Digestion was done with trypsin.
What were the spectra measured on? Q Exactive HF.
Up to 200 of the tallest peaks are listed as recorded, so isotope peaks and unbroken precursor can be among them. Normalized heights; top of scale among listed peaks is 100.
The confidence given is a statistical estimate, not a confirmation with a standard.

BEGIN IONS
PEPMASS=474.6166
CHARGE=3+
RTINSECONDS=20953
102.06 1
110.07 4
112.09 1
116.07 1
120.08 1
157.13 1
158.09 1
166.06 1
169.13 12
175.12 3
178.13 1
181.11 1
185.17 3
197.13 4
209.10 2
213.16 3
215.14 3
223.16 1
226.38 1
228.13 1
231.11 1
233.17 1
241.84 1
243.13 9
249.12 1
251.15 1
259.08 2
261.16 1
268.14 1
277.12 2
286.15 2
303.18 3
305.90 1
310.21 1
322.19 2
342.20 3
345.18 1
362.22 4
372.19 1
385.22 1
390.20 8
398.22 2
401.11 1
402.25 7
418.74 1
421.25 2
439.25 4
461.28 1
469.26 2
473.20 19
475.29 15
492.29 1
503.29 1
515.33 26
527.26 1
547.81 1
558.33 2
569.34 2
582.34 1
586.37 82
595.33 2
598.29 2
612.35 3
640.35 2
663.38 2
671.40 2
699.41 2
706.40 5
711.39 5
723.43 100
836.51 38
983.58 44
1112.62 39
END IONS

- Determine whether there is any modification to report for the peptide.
  No modifications to list.

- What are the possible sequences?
  PVLEFLHALVQR, 0.99

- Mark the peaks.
  E immonium = 102.06 | H immonium = 110.07 | R-NH3 immonium = 112.09 | F immonium = 120.08 | y1-NH3+ = 158.09 | a2+ = 169.13 | y1+ = 175.12 | int(HA-CO) = 181.11 | int(VL-CO) = 185.17 | b2+ = 197.13 | int(HA) = 209.10 | int(VL) = 213.16 | int(LE-CO) = 215.14 | int(LH-CO) = 223.16 | int(VQ) = 228.13 | int(FL-CO) = 233.17 | int(LE) = 243.13 | int(EF-CO) = 249.12 | int(LH) = 251.15 | int(FL) = 261.16 | int(EF) = 277.12 | y2-NH3+ = 286.15 | y2+ = 303.18 | b3+ = 310.21 | int(LHA) = 322.19 | int(VLE) = 342.20 | y6++ = 362.22 | int(LEF-H2O) = 372.19 | y3-NH3+ = 385.22 | int(LEF) = 390.20 | int(FLH) = 398.22 | y3+ = 402.25 | b7++ = 418.74 | b4-H2O+ = 421.25 | b4+ = 439.25 | int(FLHA) = 469.26 | y8++ = 492.29 | y4+ = 515.33 | int(EFLH) = 527.26 | y9-H2O++ = 547.81 | y5-NH3+ = 569.34 | y5+ = 586.37 | b6+ = 699.41 | y6-NH3+ = 706.40 | y6+ = 723.43 | y7+ = 836.51 | y8+ = 983.58 | y9+ = 1112.62

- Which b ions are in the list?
  b2, b3, b4, b6 and b7.